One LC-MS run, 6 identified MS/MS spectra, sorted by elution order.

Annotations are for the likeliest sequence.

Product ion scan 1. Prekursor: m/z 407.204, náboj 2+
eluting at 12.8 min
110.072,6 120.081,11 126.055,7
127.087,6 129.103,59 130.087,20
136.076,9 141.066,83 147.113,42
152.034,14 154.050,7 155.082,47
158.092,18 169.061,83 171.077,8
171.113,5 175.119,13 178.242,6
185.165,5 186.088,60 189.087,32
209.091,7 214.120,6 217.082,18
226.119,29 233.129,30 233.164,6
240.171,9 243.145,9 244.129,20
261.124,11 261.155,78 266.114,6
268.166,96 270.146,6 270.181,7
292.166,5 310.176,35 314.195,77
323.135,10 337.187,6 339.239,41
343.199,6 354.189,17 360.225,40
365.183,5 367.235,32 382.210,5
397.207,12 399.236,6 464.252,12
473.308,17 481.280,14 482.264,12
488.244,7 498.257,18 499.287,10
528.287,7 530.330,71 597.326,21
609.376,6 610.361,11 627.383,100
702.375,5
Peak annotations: 129.103 (y1-H2O), 147.113 (y1), 310.176 (y2), 189.087 (a2), 597.326 (y5), 130.087 (y1-NH3), 217.082 (b2), 498.257 (y4), 397.207 (y3), 136.076 (imm. Y), 292.166 (y2-H2O)
Ranking:
1) SEVTSYK (90%)
Formula: C35H56N8O14
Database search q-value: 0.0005
Order not fixed by the main ion series: S1-E2

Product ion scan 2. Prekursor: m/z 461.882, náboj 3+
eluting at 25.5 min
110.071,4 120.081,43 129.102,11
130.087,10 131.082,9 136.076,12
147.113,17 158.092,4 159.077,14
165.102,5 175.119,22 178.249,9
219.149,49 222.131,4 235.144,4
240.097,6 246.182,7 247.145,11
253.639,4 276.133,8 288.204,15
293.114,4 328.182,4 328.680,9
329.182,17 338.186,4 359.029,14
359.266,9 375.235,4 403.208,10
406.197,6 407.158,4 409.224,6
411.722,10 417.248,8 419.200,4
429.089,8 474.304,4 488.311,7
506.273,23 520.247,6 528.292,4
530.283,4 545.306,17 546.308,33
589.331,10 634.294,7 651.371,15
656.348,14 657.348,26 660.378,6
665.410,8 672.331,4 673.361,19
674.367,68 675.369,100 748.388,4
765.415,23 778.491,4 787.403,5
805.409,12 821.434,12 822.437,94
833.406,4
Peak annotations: 120.081 (imm. F), 506.273 (y4), 175.119 (y1), 136.076 (imm. Y), 634.294 (b5), 520.247 (b4), 409.224 (y3), 253.639 (y4++), 419.200 (b3), 338.186 (y2), 158.092 (y1-NH3)
Ranking:
1) RDFTNEDPAYR (90%)
Formula: C59H86N18O21
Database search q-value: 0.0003
Protein's organism: Moorella thermoacetica
Order not fixed by the main ion series: R1-F3, E6-D7
Probable co-eluting peptide: TGNYELVK (2+), giving 147.113 (y1), 159.077 (b2), 246.182 (y2), 359.266 (y3), 488.311 (y4), 651.371 (y5), 765.415 (y6), 822.437 (y7)

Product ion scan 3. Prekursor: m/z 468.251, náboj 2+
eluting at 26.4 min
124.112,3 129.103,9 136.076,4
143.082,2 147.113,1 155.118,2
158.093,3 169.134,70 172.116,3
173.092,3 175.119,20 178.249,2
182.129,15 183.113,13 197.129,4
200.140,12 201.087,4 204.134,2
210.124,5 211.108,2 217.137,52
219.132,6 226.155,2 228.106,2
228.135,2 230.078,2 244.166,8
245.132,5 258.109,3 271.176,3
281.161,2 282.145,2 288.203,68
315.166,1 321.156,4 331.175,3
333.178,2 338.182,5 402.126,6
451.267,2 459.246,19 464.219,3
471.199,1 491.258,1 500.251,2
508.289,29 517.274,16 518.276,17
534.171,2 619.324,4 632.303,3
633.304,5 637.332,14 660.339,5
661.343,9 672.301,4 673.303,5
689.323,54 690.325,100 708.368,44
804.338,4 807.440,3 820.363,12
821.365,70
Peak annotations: 708.368 (y6), 508.289 (y4), 175.119 (y1), 459.246 (prec-H2O++), 637.332 (y5), 200.140 (a2), 210.124 (b2-H2O), 338.182 (y2), 619.324 (y5-H2O), 321.156 (y2-NH3), 136.076 (imm. Y), 271.176 (a3), 807.440 (y7), 258.109 (internal AEG), 158.093 (y1-NH3), 282.145 (b3-NH3), 228.135 (b2), 451.267 (y3), 211.108 (b2-NH3), 281.161 (b3-H2O), 491.258 (y4-NH3)
Ranking:
1) QVAEGLYR (99%)
Formula: C41H66N12O13
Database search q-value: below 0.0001
Order not fixed by the main ion series: none
Probable co-eluting peptide: IMGDNDIR (2+), giving 245.132 (b2), 288.203 (y2), 517.274 (y4), 632.303 (y5), 689.323 (y6), 820.363 (y7)

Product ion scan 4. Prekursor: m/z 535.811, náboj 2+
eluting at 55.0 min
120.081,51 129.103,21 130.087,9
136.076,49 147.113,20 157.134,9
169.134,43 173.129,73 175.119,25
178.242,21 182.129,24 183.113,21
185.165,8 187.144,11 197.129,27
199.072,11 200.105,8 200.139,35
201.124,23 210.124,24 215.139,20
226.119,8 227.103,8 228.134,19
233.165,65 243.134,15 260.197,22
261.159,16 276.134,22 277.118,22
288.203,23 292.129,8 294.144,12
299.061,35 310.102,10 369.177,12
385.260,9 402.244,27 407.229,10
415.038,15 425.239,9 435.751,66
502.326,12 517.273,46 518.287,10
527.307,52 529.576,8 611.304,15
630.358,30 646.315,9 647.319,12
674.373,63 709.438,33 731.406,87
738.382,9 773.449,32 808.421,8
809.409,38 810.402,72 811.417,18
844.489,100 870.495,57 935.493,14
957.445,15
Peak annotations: 173.129 (a2), 435.751 (y8++), 674.373 (y6), 870.495 (y8), 201.124 (b2), 260.197 (y2), 129.103 (y1-H2O), 183.113 (b2-H2O), 147.113 (y1), 811.417 (b8), 611.304 (internal PVGDLE), 369.177 (internal PVGD), 502.326 (y4), 130.087 (y1-NH3)
Ranking:
1) TVPVGDLELK (99%)
Formula: C48H83N11O16
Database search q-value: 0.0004
Protein's organism: Moorella thermoacetica
Order not fixed by the main ion series: T1-V2, P3-V4, G5-D6, L7-E8

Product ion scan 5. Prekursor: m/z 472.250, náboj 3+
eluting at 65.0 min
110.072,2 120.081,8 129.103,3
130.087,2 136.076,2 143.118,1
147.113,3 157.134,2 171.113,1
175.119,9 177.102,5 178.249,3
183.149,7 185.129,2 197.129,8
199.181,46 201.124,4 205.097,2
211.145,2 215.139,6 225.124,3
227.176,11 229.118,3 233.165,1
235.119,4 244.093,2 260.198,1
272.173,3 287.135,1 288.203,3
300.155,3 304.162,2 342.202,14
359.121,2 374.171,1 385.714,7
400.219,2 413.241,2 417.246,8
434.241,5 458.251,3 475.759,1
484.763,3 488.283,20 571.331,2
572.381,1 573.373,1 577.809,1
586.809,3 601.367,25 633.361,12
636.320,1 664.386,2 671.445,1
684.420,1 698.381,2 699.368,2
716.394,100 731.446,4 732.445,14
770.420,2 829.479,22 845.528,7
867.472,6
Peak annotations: 633.361 (y5), 120.081 (imm. F), 385.714 (y6++), 215.139 (a2), 867.472 (y7), 434.241 (y7++), 147.113 (y1), 300.155 (b3), 484.763 (y8++), 129.103 (y1-H2O), 225.124 (b2-H2O), 586.809 (y10++), 770.420 (y6), 130.087 (y1-NH3), 110.072 (imm. H), 577.809 (y10-H2O++), 260.198 (y2), 475.759 (y8-H2O++)
Ranking:
1) ELGFTPHPEFLK (99%)
Formula: C68H99N15O18
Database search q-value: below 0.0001
Order not fixed by the main ion series: E1-L2, P8-F10
Probable co-eluting peptide: LLDLALER (2+), giving 175.119 (y1), 227.176 (b2), 304.162 (y2), 342.202 (b3), 417.246 (y3), 488.283 (y4), 601.367 (y5), 716.394 (y6), 829.479 (y7)

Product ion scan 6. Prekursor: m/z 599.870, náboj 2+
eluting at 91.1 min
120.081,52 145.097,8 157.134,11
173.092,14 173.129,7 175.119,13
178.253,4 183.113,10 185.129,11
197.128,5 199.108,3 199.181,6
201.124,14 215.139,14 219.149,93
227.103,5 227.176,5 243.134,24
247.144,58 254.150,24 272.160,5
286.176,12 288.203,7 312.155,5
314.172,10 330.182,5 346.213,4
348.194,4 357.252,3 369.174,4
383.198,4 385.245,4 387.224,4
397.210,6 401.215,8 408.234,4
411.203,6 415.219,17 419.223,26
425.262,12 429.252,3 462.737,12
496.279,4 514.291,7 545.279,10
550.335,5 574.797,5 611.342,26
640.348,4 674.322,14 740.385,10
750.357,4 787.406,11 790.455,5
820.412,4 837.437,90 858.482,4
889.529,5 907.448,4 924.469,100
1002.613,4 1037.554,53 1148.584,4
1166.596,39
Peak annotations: 120.081 (imm. F), 175.119 (y1), 550.335 (y9++), 790.455 (y6), 889.529 (y7), 197.128 (b2), 1002.613 (y8), 387.224 (y6-NH3++)
Ranking:
1) VPLVQLVFQR (90%)
Formula: C57H95N15O13
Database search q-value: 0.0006
Order not fixed by the main ion series: Q5-Q9
Probable co-eluting peptide: VFVTALEISPEWHIR (3+), giving 247.144 (b2), 288.203 (y2), 346.213 (b3), 425.262 (y3), 611.342 (y4), 740.385 (y5), 837.437 (y6), 924.469 (y7), 1037.554 (y8), 1166.596 (y9)

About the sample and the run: In terms of species, the sample is from Moorella thermoacetica ATCC 39073. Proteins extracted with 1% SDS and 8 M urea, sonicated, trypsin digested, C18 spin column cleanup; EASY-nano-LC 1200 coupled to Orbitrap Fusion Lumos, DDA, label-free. Conditions of this sample: strain: ATCC 39073. The digesting enzyme was trypsin. For these measurements the instrument was Orbitrap Fusion Lumos and fragmentation was done by HCD.